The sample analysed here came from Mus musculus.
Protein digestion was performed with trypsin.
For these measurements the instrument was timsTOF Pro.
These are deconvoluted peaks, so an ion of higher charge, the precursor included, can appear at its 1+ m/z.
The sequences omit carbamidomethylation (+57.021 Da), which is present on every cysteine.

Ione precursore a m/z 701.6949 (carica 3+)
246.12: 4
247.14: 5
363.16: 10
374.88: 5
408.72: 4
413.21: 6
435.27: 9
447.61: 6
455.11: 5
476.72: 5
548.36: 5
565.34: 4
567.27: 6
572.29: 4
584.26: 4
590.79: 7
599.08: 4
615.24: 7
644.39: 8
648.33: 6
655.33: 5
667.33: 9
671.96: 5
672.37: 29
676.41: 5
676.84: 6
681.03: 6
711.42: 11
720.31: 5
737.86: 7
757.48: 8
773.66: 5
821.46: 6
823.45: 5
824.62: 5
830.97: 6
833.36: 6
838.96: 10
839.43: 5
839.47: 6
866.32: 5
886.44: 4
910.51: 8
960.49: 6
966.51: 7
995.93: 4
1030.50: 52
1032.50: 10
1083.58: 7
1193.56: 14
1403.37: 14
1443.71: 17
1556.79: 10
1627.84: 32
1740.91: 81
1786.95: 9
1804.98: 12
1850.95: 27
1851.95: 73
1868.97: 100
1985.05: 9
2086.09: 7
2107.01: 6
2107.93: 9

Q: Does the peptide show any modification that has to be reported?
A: Yes, this peptide has oxidation on M11.

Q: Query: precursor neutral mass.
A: Multiplying (m/z − 1.00728) by 3 gives a neutral mass of 2102.063 Da.

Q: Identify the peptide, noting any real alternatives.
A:
#1 SFQIALHIYPM[Oxidation]NPELWK (99%)

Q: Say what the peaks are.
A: 672.37 y5+ | 1030.50 y8+ | 1193.56 y9+ | 1443.71 y11+ | 1556.79 y12+ | 1627.84 y13+ | 1740.91 y14+ | 1868.97 y15+ | 363.16 b3+ | 910.51 b8+ | 966.51 y8-CH4SO+ | 1804.98 y15-CH4SO+ | 1850.95 y15-H2O+ | 1851.95 y15-NH3+ | 435.27 internal-IALH

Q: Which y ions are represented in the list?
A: y5, y8, y9, y11, y12, y13, y14 and y15.

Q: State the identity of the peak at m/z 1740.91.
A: The signal at m/z 1740.91 is annotated y14+: the last 14 residues (IALHIYPMNPELWK), charge 1+.